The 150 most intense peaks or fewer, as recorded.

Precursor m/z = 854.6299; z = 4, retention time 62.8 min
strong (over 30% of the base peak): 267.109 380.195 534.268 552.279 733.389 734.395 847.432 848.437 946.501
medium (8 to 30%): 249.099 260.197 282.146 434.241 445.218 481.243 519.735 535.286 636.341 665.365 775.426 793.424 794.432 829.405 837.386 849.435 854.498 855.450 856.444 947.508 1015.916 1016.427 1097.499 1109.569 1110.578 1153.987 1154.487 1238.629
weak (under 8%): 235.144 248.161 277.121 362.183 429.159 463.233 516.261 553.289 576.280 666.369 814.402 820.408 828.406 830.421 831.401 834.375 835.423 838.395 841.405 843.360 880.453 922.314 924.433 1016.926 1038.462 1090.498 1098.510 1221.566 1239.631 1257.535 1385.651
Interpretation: EHLTALQSGC(cam)C(cam)KPSDEC(cam)GFEYVNPTTWTK - firm, 99%
Mods: carbamidomethylation on C10, carbamidomethylation on C11 and carbamidomethylation on C17 | Chemical formula: C146H219N39O50S3 | Theoretical neutral mass: 3414.4955 Da | Error: -1.5 ppm | Explained intensity: 75% | Backbone bonds with an ion: 19 of 28 | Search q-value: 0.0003 | Measured neutral mass: 3414.490 Da
Peak labels: 248.161 y2 | 249.099 b2-H2O | 267.109 b2 | 277.121 int. FE | 362.183 b3-H2O | 380.195 b3 | 434.241 y3 | 463.233 b4-H2O | 481.243 b4 | 534.268 b5-H2O | 535.286 y4 | 552.279 b5 | 636.341 y5 | 665.365 b6 | 666.369 b6 M+1 | 733.389 y6 | 734.395 y6 M+1 | 793.424 b7 | 794.432 b7 M+1 | 834.375 b15-NH3²⁺ | 847.432 y7 | 848.437 y7 M+1 | 849.435 y7 M+2 | 880.453 b8 | 946.501 y8 | 947.508 y8 M+1 | 1015.916 b18²⁺ | 1097.499 b10 | 1098.510 b10 M+1 | 1109.569 y9 | 1110.578 y9 M+1 | 1153.987 b20²⁺ | 1154.487 b20²⁺ M+1 | 1221.566 y10-NH3 | 1257.535 b11 | 1385.651 b12

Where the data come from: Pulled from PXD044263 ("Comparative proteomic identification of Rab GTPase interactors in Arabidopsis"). Derived from Arabidopsis thaliana. Digestion enzyme: trypsin. The mass spectrometer was Q Exactive.